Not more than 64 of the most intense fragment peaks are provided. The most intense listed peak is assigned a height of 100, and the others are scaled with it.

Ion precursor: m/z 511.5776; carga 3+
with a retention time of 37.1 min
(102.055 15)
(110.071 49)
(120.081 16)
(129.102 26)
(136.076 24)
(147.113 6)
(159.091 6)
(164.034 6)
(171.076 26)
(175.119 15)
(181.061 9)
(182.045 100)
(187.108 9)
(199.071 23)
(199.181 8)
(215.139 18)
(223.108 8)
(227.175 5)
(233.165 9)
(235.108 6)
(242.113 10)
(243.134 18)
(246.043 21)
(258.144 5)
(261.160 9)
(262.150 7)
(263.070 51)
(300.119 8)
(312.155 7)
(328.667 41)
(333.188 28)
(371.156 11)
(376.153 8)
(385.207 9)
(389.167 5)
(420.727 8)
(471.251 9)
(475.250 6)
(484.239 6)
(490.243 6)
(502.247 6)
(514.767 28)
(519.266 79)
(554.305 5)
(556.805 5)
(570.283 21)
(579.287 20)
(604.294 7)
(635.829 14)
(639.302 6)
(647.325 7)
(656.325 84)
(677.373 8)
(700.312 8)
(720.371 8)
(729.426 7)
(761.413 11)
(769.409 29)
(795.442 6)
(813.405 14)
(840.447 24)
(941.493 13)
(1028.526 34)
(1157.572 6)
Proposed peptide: DM(+15.99)LESTAIHWASR, probability 0.99
Molecular formula: C65H101N19O22S
Intensity explained: 62%
Bonds covered: 11 of 12
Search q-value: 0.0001
Protein: Ankyrin repeat domain-containing protein 1 (ANKRD1, Q15327)
Taxon: Homo sapiens
Neutral mass: 1531.711 Da
Peak identities: 102.06 (immonium E) | 110.07 (immonium H) | 159.09 (immonium W) | 175.12 (y1) | 199.07 (b2-CH4SO) | 215.14 (int LE-CO) | 243.13 (int LE) | 262.15 (y2) | 263.07 (b2) | 312.16 (b3-CH4SO) | 328.67 (y5++) | 333.19 (y3) | 376.15 (b3) | 385.21 (y6++) | 389.17 (int ESTA) | 420.73 (y7++) | 471.25 (y8++) | 490.24 (precursor-CH4SO+++) | 514.77 (y9++) | 519.27 (y4) | 570.28 (y10-H2O++) | 579.29 (y10++) | 635.83 (y11++) | 639.30 (y5-NH3) | 656.33 (y5) | 700.31 (b7-CH4SO) | 769.41 (y6) | 840.45 (y7) | 941.49 (y8) | 1028.53 (y9) | 1157.57 (y10)

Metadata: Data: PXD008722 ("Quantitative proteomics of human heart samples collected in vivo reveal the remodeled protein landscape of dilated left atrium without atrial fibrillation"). The origin of the sample is Homo sapiens. Proteins were subjected to digestion with trypsin. Spectra were acquired by HCD fragmentation; the instrument was Q Exactive.